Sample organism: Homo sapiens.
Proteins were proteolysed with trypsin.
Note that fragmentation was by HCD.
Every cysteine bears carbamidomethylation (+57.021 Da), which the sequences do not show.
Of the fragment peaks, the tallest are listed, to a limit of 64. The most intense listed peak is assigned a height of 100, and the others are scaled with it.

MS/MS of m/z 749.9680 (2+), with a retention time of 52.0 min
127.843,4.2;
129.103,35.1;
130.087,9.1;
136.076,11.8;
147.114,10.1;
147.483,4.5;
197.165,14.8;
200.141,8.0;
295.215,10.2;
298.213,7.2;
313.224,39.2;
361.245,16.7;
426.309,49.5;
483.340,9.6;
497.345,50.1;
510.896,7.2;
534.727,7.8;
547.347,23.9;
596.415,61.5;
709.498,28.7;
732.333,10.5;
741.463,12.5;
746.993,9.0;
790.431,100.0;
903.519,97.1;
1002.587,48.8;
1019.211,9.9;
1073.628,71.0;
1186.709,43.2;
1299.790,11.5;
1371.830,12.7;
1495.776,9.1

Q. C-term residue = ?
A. The residue is lysine (K).

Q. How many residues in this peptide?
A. Its length is 15 residues.

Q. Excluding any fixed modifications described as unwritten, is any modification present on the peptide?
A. No, nothing to report.

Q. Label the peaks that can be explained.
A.
790.43  y8
903.52  y9
1073.63  y11
596.42  b6
497.35  b5
426.31  b4
1002.59  y10
1186.71  y12
313.22  b3
129.10  y1-H2O
709.50  b7
547.35  y5
361.25  y3
741.46  prec-NH3 2+
1299.79  y13
295.22  b3-H2O
147.11  y1
130.09  y1-NH3
200.14  b2
298.21  ALL internal

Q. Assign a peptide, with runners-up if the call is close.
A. KALLAVIGADSVTLK
Chance of being right: 99%
Other candidates: n/a

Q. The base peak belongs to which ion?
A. m/z 790.431 is due to y8, that is, the last 8 residues (GADSVTLK), charge 1+.

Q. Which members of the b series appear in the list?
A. b2, b3, b4, b5, b6 and b7.